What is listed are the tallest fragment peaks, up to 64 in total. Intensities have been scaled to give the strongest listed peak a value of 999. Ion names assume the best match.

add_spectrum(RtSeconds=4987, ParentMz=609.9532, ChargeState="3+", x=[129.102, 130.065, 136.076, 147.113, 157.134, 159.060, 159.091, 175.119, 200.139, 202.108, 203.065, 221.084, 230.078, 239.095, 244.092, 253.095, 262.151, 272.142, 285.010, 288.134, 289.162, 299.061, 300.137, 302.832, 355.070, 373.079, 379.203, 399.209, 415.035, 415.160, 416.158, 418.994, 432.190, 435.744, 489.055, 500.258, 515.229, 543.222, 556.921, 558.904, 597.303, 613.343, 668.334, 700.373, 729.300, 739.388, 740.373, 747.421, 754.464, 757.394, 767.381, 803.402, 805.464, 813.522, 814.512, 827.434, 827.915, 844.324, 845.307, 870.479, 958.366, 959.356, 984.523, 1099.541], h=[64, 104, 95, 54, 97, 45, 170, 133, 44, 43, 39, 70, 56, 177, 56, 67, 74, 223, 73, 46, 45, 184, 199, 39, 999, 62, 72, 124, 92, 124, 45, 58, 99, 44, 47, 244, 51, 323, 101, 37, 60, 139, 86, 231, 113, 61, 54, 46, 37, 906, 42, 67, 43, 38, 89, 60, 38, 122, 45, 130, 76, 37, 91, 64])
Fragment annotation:
mz,ion
175.119,y1
262.151,y2
399.209,y3
500.258,y4
613.343,y5
700.373,y6
757.394,y7
379.203,y7++
870.479,y8
435.744,y8++
984.523,y9
1099.541,y10
300.137,b2
415.160,b3
543.222,b4
729.300,b5
844.324,b6
958.366,b7
739.388,y7-H2O
740.373,y7-NH3
272.142,a2
515.229,a4
230.078,internal-DN
244.092,internal-DQ
416.158,internal-WDN
159.091,Imm-W
Top candidate: (+26)-IC(cam)DQWDNLGSLTHSR [probable, 90%]
Calculated mass: 1826.8370 Da; Mass error: +0.4 ppm; Matched intensity: 53%; Backbone bonds with an ion: 13 of 14; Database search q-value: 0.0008; Taxon: Mus musculus

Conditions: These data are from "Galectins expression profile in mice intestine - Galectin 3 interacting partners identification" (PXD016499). In terms of species, the sample is from Mus musculus. Sample conditions: strain: C57BL/6; material: jejunum enterocytes. Proteins were cut into peptides with trypsin. Fragmentation type: HCD.